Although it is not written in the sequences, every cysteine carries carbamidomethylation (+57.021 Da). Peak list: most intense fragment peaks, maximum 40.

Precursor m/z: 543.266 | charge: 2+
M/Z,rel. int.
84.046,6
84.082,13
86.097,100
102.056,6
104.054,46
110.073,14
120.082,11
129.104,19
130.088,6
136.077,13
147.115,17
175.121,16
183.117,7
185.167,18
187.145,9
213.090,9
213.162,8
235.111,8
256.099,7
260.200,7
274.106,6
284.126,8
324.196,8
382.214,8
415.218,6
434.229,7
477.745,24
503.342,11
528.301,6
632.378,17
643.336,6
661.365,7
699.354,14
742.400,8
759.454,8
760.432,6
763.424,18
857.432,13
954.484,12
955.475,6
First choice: MPDVDLHMK
Estimated probability: 0.99
PTMs: none; Calculated mass: 1084.5045 Da; Intensity explained: 56%; Source protein: Neuroblast differentiation-associated protein AHNAK (AHNAK, Q09666); Residues: 948-956; Taxon: Homo sapiens; Precursor neutral mass: 1084.517 Da; Specificity: one end was not made by the enzyme
Peak assignments: 86.10 immonium L/I, 104.05 immonium M, 477.75 y8++, 129.10 y1-H2O, 147.12 y1, 110.07 immonium H, 84.08 immonium K-NH3, 857.43 y7, 954.48 y8, 213.09 internal PD, 742.40 y6, 415.22 y3, 643.34 y5, 130.09 y1-NH3, 528.30 y4

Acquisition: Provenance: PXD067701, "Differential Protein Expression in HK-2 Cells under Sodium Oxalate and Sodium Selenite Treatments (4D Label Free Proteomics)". Organism: Homo sapiens. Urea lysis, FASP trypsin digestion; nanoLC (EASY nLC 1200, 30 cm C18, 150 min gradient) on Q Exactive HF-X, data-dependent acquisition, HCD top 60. The sample: strain: HK-2; material: cells. Cleavage enzyme: trypsin. Ions fragmented via HCD.